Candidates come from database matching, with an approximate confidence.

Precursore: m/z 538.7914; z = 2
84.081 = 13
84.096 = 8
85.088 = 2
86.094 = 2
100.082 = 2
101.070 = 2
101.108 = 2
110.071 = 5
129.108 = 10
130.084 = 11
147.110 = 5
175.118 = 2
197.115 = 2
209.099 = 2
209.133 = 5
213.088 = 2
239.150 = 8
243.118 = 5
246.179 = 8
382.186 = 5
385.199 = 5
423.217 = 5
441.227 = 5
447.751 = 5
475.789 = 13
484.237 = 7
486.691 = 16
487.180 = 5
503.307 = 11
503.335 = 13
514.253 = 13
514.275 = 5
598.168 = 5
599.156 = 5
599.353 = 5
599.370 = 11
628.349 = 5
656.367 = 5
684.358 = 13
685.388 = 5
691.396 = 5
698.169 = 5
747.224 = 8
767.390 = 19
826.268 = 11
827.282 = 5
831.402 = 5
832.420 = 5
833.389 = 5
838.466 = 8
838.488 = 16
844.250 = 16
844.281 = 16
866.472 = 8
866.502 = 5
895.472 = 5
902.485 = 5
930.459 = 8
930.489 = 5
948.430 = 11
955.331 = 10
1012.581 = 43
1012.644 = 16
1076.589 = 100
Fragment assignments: 147.110 (y1 +K); 246.179 (y2 +V); 514.253 (b4); 684.358 (b6 +LG); 831.402 (b7 +M(+15.99)); 930.459 (b8 +V); 130.084 (y1-NH3); 628.349 (y6-CH4SO); 239.150 (b2-NH3); 767.390 (b7-CH4SO); 866.472 (b8-CH4SO); 656.367 (a6); 84.081 (Imm-K-NH3); 86.094 (Imm-L/I); 101.108 (Imm-K); 832.420 (b7+i)
Candidate: VREELGM(+15.99)VK
Est. probability: 90%
Could also be: none
PTMs: oxidation on M7 | Calculated monoisotopic mass: 1075.5696 Da | Error: -1.2 ppm | Bonds covered: 4 of 8 | Protein: LPP20 lipoprotein (lpp20, P0A0V0) | Location: 166-174 | Organism: Helicobacter pylori | Stretches of unproven order: V1-E4, L5-G6

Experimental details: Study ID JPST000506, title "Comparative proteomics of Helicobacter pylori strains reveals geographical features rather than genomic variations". Protease: trypsin.